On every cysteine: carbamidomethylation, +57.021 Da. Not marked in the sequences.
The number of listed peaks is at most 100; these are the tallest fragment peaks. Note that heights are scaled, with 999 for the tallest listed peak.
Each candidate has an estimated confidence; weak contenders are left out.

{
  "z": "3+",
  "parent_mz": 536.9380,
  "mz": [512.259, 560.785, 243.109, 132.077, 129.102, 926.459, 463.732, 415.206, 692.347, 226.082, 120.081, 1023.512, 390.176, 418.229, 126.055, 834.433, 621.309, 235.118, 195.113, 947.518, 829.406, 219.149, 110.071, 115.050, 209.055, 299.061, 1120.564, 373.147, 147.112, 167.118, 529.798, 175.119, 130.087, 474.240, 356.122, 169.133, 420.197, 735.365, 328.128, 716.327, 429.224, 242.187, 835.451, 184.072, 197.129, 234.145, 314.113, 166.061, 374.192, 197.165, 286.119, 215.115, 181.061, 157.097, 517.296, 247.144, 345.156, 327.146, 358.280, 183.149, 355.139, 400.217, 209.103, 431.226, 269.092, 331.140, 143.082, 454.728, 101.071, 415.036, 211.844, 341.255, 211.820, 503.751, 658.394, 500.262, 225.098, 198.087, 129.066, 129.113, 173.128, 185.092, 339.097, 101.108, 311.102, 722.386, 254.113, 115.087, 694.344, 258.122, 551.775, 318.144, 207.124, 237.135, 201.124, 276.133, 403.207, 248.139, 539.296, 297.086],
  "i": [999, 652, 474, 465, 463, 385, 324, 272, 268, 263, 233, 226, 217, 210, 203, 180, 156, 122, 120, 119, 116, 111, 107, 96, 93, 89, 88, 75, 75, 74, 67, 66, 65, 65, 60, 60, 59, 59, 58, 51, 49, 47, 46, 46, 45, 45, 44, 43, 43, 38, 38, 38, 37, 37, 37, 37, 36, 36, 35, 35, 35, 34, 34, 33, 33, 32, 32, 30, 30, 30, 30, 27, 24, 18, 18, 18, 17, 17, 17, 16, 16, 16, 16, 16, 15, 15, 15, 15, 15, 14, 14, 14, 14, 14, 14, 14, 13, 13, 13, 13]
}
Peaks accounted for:
175.119,y1
474.240,y4
621.309,y5
692.347,y6
829.406,y7
415.206,y7^2
926.459,y8
463.732,y8^2
1023.512,y9
512.259,y9^2
1120.564,y10
560.785,y10^2
243.109,b2
390.176,b3
225.098,b2-H2O
226.082,b2-NH3
373.147,b3-NH3
215.115,a2
167.118,PP-CO internal
169.133,VP-CO internal
195.113,PP internal
197.129,VP internal
207.124,PH-CO internal
209.103,HA internal
219.149,FV-CO internal
235.118,PH internal
247.144,FV internal
248.139,QF-CO internal
276.133,QF internal
403.207,PPHA internal
429.224,PPPH internal
500.262,PPPHA internal
101.071,immonium Q
110.071,immonium H
120.081,immonium F
129.113,immonium R
Proposed peptide: NQFVPPPHAFGNQR
Chance of being right: 99%
Not ruled out: none
Molecular formula: C73H105N23O19
Error: -2.2 ppm
Matched intensity: 61%
Organism: Mus musculus

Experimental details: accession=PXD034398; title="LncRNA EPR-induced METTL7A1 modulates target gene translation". The origin of the sample is Mus musculus. Protease used: trypsin. The instrument was Q Exactive.